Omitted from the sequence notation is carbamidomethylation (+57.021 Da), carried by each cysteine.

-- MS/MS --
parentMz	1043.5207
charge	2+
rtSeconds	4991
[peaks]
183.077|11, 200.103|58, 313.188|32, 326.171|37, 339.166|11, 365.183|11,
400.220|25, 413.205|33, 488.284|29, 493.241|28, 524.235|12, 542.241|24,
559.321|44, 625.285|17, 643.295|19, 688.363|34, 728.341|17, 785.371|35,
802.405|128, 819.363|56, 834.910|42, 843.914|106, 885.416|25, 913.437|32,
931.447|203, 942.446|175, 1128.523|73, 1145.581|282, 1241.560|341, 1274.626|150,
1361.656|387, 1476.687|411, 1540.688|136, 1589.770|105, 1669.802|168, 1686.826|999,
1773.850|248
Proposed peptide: AQLSPLDSETLENEANNIK (confidence 99%)
Chemical formula: C87H144N24O35
Mass error: +2.0 ppm
Matched intensity: 79%
Backbone bonds with an ion: 13 of 18
Organism: Homo sapiens
Precursor neutral mass: 2085.027 Da
Order not shown by the fragments: A1-Q2, T10-L11, N16-K19
Fragment matches:
1686.826 y15
1476.687 y13
1361.656 y12
1145.581 y10
1773.850 y16
931.447 y8
1669.802 y15-NH3
1274.626 y11
802.405 y7
843.914 y15(2+)
1589.770 y14
200.103 b2
559.321 y5
834.910 y15-H2O(2+)
326.171 PLD internal
688.363 y6
413.205 SPLD internal
313.188 b3
913.437 y8-H2O
488.284 y4
400.220 b4
643.295 PLDSET internal
183.077 b2-NH3

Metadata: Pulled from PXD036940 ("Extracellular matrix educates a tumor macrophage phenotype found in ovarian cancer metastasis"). Species: Homo sapiens. Sample conditions: clinical group: ovarian cancer metastasis; extract: ECM enrichment, urea solubilization, trypsin digest. Digested with trypsin. The measurements were made on Q Exactive.